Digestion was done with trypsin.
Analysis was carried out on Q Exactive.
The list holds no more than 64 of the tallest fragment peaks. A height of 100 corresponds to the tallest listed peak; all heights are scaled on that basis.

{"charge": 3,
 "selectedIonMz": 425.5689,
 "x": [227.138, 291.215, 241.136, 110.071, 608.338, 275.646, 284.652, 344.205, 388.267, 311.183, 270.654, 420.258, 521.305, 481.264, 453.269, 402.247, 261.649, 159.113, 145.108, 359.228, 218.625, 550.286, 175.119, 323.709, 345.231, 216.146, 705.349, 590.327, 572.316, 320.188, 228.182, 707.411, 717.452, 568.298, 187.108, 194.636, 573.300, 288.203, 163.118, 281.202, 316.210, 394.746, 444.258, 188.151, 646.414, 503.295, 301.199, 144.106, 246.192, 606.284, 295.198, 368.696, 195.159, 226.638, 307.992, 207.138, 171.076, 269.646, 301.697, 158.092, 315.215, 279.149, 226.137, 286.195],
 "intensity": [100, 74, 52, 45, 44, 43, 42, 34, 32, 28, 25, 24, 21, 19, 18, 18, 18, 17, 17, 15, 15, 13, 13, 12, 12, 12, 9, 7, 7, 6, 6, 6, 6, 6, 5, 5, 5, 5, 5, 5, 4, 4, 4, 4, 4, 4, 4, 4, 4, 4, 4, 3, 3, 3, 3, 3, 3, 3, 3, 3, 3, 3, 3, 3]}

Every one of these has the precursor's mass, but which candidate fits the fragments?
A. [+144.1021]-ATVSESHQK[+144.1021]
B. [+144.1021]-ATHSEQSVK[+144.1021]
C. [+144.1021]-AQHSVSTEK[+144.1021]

It is C, [+144.1021]-AQHSVSTEK[+144.1021]. Matched b and y ions per candidate: 3 for A, 2 for B and 11 for C.

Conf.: high
Marked peaks: 291.22 y1, 420.26 y2, 521.31 y3, 608.34 y4, 707.41 y5, 216.15 b1, 344.21 b2, 481.26 b3, 241.14 b3++, 568.30 b4, 284.65 b4++, 402.25 y2-H2O, 503.30 y3-H2O, 590.33 y4-H2O, 550.29 b4-H2O, 275.65 b4-H2O++, 368.70 b6-H2O++, 188.15 a1, 316.21 a2, 453.27 a3, 159.11 int. SV-CO, 187.11 int. SV, 110.07 imm(H), 145.11 cleaved tag